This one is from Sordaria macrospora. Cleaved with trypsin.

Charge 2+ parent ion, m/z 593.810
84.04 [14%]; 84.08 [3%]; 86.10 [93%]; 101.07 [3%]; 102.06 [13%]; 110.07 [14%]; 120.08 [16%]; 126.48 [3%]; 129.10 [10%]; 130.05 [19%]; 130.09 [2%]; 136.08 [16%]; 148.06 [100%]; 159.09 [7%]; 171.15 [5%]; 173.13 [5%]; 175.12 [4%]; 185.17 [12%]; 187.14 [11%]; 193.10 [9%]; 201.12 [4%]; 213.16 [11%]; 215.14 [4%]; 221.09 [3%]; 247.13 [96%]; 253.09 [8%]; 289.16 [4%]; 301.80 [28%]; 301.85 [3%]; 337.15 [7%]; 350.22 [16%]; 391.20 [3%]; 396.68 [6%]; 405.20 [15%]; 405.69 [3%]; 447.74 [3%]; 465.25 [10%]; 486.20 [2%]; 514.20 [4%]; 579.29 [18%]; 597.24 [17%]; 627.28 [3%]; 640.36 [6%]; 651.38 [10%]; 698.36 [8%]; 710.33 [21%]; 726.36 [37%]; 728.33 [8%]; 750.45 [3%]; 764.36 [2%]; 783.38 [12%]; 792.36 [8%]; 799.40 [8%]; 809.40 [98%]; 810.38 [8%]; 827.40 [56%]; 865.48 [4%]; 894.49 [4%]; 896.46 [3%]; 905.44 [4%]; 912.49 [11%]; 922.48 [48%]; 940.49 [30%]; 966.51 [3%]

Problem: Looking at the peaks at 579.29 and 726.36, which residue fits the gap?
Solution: The gap equals 147.07 and corresponds to phenylalanine (F), which has a residue mass of 147.07.

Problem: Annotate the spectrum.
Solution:
m/z 148.06: y1 +E
m/z 247.13: y2 +V
m/z 213.16: b2 +VI
m/z 350.22: b3 +H
m/z 465.25: b4 +D
m/z 579.29: b5 +N
m/z 726.36: b6 +F
m/z 827.40: b7 +T
m/z 940.49: b8 +I
m/z 130.05: y1-H2O
m/z 809.40: b7-H2O
m/z 810.38: b7-NH3
m/z 405.20: b7-H2O++
m/z 405.69: b7-NH3++
m/z 922.48: b8-H2O
m/z 185.17: a2
m/z 698.36: a6
m/z 912.49: a8
m/z 187.14: int. TI-CO
m/z 215.14: int. TI
m/z 253.09: int. HD
m/z 514.20: int. HDNF
m/z 84.04: E-H2O immonium
m/z 86.10: L/I immonium
m/z 102.06: E immonium
m/z 110.07: H immonium
m/z 120.08: F immonium

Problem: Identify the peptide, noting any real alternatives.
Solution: VIHDNFTIVE (confidence 0.99)

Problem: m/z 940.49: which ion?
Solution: At m/z 940.49: b8, corresponding to the first 8 residues (VIHDNFTI), charge 1+.

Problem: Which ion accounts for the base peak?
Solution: m/z 148.06 = y1; the last residue (E), charge 1+.

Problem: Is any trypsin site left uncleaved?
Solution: It has none.